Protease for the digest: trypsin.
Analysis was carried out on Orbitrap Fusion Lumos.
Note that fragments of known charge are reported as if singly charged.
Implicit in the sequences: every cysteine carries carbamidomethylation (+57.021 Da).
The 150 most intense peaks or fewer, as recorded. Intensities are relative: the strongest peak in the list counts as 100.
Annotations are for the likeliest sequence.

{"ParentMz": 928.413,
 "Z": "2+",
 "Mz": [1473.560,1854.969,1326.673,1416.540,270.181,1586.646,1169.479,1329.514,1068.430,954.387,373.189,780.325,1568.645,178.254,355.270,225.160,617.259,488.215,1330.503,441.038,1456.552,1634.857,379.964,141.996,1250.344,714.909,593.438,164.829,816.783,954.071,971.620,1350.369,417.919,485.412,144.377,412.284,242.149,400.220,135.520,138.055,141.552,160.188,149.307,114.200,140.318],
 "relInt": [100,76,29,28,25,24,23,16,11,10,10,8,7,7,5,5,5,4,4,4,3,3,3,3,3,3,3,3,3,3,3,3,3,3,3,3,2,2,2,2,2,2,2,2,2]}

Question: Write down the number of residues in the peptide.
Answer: 17 residues long.

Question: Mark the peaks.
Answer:
y2 242.149
b3 270.181
y3 373.189
y4 488.215
y5 617.259
y6 780.325
y8 954.387
y9 1068.430
y10 1169.479
y11 1329.514
y12 1416.540
y13 1473.560
y14-H2O 1568.645
y14 1586.646

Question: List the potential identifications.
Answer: VGLIGSCTNSSYEDMGR[Label:13C(6)15N(4)] (0.99)